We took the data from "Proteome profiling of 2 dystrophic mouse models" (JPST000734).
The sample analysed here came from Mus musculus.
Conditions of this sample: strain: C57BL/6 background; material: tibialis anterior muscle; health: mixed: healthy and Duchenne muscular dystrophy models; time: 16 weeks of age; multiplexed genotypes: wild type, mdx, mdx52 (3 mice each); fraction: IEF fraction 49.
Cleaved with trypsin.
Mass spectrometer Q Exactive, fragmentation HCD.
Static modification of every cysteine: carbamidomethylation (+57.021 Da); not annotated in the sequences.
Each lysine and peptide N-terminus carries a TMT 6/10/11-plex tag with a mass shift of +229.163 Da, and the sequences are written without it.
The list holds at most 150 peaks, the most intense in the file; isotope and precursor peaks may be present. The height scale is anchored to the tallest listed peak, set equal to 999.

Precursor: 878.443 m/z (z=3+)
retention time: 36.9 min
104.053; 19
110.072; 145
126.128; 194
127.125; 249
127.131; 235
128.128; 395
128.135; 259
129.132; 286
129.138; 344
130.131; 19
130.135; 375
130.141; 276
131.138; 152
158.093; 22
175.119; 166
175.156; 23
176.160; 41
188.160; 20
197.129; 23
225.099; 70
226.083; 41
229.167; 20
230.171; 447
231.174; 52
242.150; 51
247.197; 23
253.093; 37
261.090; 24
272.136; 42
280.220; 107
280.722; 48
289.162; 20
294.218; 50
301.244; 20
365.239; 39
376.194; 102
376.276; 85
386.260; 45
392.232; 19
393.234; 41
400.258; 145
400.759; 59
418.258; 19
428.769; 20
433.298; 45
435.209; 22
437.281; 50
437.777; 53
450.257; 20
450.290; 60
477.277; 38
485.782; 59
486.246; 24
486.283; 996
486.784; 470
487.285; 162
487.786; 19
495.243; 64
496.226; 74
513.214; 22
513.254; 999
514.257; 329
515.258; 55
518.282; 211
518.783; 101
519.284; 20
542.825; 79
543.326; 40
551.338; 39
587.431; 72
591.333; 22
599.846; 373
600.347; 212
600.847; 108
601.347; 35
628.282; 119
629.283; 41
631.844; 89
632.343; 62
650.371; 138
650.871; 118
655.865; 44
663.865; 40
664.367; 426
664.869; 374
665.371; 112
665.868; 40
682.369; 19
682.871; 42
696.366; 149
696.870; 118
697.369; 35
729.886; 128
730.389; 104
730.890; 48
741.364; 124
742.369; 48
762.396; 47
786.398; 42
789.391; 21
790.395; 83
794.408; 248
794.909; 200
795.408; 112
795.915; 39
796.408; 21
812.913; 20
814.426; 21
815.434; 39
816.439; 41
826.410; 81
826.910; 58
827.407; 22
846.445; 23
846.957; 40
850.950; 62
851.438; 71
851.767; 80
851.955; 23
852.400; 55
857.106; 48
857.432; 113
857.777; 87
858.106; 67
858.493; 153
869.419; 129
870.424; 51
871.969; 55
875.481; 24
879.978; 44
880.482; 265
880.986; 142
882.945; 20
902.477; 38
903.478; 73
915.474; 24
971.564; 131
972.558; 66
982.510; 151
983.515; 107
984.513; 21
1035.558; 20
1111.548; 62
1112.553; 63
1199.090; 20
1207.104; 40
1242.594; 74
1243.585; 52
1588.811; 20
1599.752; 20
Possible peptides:
#1 KM(+15.99)EGDLNEMEIQLN(+0.98)HSNR, probability 99%
Molecular formula: C103[13C]8H183N29[15N]2O38S2; Backbone bonds with an ion: 13 of 17; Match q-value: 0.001; Observed mass: 2632.307 Da
Ion assignments:
y1 175.12
y2 289.16
y3 376.19
y4 513.25
y5 628.28
y6 741.36
y7 869.42
y7²⁺ 435.21
y8 982.51
y9 1111.55
y10 1242.59
b1 587.43
b1²⁺ 294.22
b5 1035.56
b5²⁺ 518.28
b7²⁺ 631.84
b8²⁺ 696.37
b10²⁺ 826.41
b11²⁺ 882.95
y1-NH3 158.09
y2-NH3 272.14
y4-H2O 495.24
y4-NH3 496.23
y7-NH3 852.40
b5-CH4SO 971.56
p-CH4SO³⁺ 857.11
imm(M) 104.05
imm(H) 110.07
whole tag 230.17
tag reporter 126.13
tag reporter 127.13
tag reporter 127.13
tag reporter 128.13
tag reporter 128.14
tag reporter 129.13
tag reporter 129.14
tag reporter 130.13
tag reporter 130.14
tag reporter 130.14
tag reporter 131.14
whole tag isotope 231.17
y4 isotope 514.26
y4 2nd isotope 515.26
b5²⁺ isotope 518.78
b5²⁺ 2nd isotope 519.28
y5 isotope 629.28
b7²⁺ isotope 632.34
b8²⁺ isotope 696.87
b8²⁺ 2nd isotope 697.37
y6 isotope 742.37
b10²⁺ isotope 826.91
b10²⁺ 2nd isotope 827.41
y7 isotope 870.42
y8 isotope 983.52
y8 2nd isotope 984.51
y9 isotope 1112.55